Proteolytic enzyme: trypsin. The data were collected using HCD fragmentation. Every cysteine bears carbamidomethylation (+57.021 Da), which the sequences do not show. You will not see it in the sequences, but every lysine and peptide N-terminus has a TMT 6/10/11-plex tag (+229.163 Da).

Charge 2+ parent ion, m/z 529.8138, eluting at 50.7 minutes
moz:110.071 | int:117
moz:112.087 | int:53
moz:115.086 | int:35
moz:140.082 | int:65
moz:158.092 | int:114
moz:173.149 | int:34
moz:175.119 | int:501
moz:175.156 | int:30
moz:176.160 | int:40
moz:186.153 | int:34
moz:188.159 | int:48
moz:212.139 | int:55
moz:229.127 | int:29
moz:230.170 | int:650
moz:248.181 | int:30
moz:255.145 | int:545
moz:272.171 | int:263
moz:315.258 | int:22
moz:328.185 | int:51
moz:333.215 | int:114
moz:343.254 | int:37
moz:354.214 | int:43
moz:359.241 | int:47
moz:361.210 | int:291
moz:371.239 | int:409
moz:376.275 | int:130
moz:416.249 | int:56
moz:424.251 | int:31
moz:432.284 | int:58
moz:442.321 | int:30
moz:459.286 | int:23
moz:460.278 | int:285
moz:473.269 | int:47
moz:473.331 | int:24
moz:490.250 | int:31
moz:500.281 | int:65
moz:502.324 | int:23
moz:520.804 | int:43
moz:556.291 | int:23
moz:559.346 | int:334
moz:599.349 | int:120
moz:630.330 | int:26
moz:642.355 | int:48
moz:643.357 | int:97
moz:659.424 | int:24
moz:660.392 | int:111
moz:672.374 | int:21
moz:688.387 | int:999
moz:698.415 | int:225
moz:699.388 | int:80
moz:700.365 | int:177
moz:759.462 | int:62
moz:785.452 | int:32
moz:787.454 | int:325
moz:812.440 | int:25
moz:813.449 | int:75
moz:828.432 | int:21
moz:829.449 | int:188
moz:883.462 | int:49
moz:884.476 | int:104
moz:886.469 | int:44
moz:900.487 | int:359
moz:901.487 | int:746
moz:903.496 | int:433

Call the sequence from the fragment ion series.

The precursor sits at m/z 529.8138 with charge 2+, so the neutral mass is 1057.613 Da.

y series, reading in from the C-terminus, initial value water plus a proton (19.018):
y1 175.119: +156.101 = R
y2 272.171: +97.052 = P
y4 500.281: +228.110 = a gap consistent with D + L/I, or E + V, or M + P
y5 599.349: +99.068 = V
y6 698.415: +99.066 = V
Subtract the last y ion from the whole peptide (MH+): 360.21 = M with the terminal +229.16

From the N-terminus, the b series, with one proton (1.007) as its origin:
b1 361.210: +360.203 = M with the terminal +229.16
b2 460.278: +99.068 = V
b3 559.346: +99.068 = V
b5 787.454: +228.108 = a gap consistent with D + L/I, or E + V, or M + P
Gap from the last b ion to MH+ - H2O: 253.16 = a gap consistent with P + R

Sequence with mass gaps: MVV<gap 228.108>PR.

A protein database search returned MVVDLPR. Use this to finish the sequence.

228.108: DL, 228.111 by calculation
The peptide's calculated mass is 1057.616 Da.

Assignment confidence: 95%
Annotation: [(112.09, "R-NH3 immonium"), (158.09, "y1-NH3"), (175.12, "y1"), (230.17, "tag ion"), (255.15, "y2-NH3"), (272.17, "y2"), (328.19, "internal VDL"), (333.22, "a1"), (361.21, "b1"), (432.28, "a2"), (460.28, "b2"), (500.28, "y4"), (520.80, "precursor-H2O^2+"), (559.35, "b3"), (599.35, "y5"), (698.42, "y6"), (759.46, "a5"), (787.45, "b5")]